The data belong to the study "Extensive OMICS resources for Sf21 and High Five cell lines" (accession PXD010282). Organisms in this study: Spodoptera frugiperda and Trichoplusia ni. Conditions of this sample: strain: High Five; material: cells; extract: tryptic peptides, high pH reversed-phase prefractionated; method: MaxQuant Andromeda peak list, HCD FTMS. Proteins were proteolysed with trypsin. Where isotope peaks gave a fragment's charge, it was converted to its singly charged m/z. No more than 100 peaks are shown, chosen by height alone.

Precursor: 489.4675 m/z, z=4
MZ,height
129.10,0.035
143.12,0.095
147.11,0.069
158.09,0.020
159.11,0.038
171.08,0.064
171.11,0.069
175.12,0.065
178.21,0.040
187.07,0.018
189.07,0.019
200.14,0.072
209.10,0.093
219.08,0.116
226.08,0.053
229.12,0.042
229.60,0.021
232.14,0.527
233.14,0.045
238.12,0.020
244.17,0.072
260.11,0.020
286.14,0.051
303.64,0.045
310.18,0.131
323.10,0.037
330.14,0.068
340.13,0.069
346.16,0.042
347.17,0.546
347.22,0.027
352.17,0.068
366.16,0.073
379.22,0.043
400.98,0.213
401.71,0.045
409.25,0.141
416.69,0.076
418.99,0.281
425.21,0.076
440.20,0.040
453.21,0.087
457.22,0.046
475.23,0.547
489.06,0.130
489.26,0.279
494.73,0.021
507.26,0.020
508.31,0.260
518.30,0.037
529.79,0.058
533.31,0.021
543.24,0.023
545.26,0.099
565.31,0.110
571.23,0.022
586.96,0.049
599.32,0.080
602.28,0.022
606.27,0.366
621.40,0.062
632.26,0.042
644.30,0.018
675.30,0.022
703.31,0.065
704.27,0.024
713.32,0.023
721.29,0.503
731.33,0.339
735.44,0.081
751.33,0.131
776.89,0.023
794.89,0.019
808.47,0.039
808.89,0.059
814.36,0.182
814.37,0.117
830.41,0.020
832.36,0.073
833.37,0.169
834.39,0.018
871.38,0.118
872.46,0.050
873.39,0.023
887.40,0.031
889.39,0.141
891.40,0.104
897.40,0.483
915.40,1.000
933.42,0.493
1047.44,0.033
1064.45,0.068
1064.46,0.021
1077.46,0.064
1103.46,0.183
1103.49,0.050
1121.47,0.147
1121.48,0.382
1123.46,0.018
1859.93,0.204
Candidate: AHHAQGETTMGLDMQN[Deamidated]GR
Probability correct: 99%
Calculated monoisotopic mass: 1953.8421 Da
Matched intensity: 55%
Cleavages seen: 15 of 17
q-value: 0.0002
Precursor neutral mass: 1953.841 Da
Order not shown by the fragments: A1-H2, A4-Q5
Peak identities:
143.12: int. GL-CO
158.09: y1-NH3
171.11: int. GL
175.12: y1
187.07: int. GE
189.07: int. MG
209.10: b2
229.60: y4-NH3^2
232.14: y2
233.14: y2+i
238.12: y4^2
260.11: int. MQ
286.14: int. GLD
303.64: y5^2
330.14: y3-NH3
346.16: b3
347.17: y3
366.16: b7^2
416.69: b8^2
457.22: y4-H2O
475.23: y4
545.26: b5
602.28: b6
606.27: y5
675.30: b13^2
704.27: y6-NH3
713.32: b7-H2O
721.29: y6
731.33: b7
814.36: b8-H2O
873.39: y8-H2O
891.40: y8
915.40: b9-H2O
933.42: b9
1047.44: b10-NH3
1064.46: b10
1103.46: b11-H2O
1121.48: b11